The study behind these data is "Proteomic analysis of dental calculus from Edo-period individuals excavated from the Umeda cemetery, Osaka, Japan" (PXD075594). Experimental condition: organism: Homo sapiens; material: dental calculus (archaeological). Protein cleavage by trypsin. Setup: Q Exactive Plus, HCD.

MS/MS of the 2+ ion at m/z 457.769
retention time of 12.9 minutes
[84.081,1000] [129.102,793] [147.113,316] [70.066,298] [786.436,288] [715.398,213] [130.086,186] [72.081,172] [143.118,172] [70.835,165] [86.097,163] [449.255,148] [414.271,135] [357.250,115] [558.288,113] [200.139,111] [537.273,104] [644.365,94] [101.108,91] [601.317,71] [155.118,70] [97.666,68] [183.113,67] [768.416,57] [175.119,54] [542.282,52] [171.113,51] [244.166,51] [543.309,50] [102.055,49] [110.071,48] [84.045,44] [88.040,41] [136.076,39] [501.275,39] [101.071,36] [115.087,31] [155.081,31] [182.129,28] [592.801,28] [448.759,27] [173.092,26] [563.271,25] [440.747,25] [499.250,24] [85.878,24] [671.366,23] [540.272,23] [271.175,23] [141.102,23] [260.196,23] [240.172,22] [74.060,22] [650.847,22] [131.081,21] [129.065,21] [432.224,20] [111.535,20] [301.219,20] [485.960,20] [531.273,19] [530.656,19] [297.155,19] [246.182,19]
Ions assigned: 147.113 y1 +K, 260.196 y2 +L, 357.250 y3 +P, 414.271 y4 +G, 543.309 y5 +E, 644.365 y6 +T, 715.398 y7 +A, 786.436 y8 +A, 200.139 b2 +KA, 271.175 b3 +A, 558.288 b6 +TEG, 768.416 b8 +PL, 129.102 y1-18, 130.086 y1-17, 182.129 b2-18, 183.113 b2-17, 540.272 b6-18, 101.108 a1, 448.759 precursor-18^2, 449.255 precursor-17^2, 155.081 int(GP), 173.092 int(AT), 70.066 Imm-P, 74.060 Imm-T, 84.045 Imm-E-18, 84.081 Imm-K-17, 86.097 Imm-L/I, 102.055 Imm-E
Possible sequences:
  KAATEGPLK (0.99)
Mods: none
Chemical formula: C40H71N11O13
Calculated monoisotopic mass: 913.5233 Da
Backbone bonds with an ion: 8 of 8
Observed mass: 913.523 Da